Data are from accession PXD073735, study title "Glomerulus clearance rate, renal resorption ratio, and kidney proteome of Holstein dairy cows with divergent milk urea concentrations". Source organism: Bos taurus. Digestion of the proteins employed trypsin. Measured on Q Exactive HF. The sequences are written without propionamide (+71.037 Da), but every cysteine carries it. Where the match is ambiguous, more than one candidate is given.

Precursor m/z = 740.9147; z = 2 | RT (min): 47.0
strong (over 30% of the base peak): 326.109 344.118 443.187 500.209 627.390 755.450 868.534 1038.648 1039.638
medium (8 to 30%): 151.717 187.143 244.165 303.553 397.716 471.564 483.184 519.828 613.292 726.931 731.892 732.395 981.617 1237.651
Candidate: (fo)-NSNVGLIQLNRPK
How sure: 90%
Modified residues: formylation on the N-terminus; Molecular formula: C63H109N21O20; Calculated mass: 1479.8158 Da; Neutral mass: 1479.815 Da; Residues the ladder does not order: N1-N3, L9-R11, P12-K13
Fragment ions: y2 244.17, b3-H2O 326.11, b3 344.12, b4 443.19, b5-NH3 483.18, b5 500.21, y9 2+ 519.83, b6 613.29, y5 627.39, parent-NH3 2+ 732.40, y6 755.45, y7 868.53, y8 981.62, y9 1038.65, b11 1237.65